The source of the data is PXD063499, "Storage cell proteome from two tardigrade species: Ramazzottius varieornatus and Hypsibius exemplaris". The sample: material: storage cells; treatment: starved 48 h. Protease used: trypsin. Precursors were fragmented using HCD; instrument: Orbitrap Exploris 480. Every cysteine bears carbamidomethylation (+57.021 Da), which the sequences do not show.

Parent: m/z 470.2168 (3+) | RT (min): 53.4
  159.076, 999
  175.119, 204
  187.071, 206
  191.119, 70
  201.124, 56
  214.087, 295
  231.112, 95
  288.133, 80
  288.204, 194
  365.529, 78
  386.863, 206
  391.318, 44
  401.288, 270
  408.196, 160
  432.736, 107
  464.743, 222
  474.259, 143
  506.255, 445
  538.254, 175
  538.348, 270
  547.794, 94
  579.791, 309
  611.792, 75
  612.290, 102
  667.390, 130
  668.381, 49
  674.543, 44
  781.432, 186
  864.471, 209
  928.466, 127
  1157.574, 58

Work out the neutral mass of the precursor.
1407.629 Da, found by subtracting 1.00728 from the m/z and multiplying the difference by 3.

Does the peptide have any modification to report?
Yes. To be listed: oxidation on M4 and oxidation on M5.

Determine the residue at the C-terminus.
It is arginine (R).

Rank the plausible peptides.
DAFM[+15.9949]M[+15.9949]NEHLIR - 99%

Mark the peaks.
159.076 a2, 175.119 y1, 187.071 b2, 288.204 y2, 401.288 y3, 408.196 y9+++, 432.736 y7-CH4SO++, 464.743 y7++, 506.255 y8-CH4SO++, 538.254 y8++, 538.348 y4, 579.791 y9-CH4SO++, 611.792 y9++, 612.290 y9++ iso1, 667.390 y5, 781.432 y6, 864.471 y7-CH4SO, 928.466 y7